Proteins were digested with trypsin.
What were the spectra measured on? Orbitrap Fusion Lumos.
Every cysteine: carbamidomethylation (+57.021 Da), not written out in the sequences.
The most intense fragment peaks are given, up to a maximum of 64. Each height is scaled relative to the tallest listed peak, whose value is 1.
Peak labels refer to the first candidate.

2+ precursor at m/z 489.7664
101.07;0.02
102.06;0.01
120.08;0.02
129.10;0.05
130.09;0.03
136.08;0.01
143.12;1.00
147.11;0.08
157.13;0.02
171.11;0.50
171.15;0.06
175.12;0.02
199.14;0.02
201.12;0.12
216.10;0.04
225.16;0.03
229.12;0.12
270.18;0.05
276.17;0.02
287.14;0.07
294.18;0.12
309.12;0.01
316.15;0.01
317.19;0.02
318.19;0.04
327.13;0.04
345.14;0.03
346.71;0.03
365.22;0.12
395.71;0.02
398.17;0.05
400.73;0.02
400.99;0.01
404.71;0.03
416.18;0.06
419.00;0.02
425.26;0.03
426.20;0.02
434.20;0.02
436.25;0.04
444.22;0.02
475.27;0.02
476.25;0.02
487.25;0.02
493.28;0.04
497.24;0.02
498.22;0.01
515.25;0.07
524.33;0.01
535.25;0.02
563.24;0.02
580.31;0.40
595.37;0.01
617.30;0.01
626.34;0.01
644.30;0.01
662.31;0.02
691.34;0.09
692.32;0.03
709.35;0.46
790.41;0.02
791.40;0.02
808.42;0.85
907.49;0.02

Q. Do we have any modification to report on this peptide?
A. No, none to report.

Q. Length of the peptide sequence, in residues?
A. A total of 9 residues.

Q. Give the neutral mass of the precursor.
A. From (m/z − 1.00728) × 2 we get 977.518 Da.

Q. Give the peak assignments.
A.
- 147.11: y1
- 294.18: y2
- 365.22: y3
- 493.28: y4
- 580.31: y5
- 709.35: y6
- 808.42: y7
- 404.71: y7²⁺
- 907.49: y8
- 171.11: b2
- 270.18: b3
- 129.10: y1-H2O
- 130.09: y1-NH3
- 276.17: y2-H2O
- 475.27: y4-H2O
- 476.25: y4-NH3
- 691.34: y6-H2O
- 692.32: y6-NH3
- 790.41: y7-H2O
- 791.40: y7-NH3
- 395.71: y7-H2O²⁺
- 143.12: a2
- 171.15: VV-CO internal
- 199.14: VV internal
- 201.12: VE-CO internal
- 216.10: SQ internal
- 229.12: VE internal
- 287.14: SQA internal
- 316.15: VES internal
- 327.13: ESQ-H2O internal
- 345.14: ESQ internal
- 416.18: ESQA internal
- 434.20: SQAF internal
- 101.07: Q immonium
- 102.06: E immonium
- 120.08: F immonium

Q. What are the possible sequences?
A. {"AVVESQAFK": 0.99}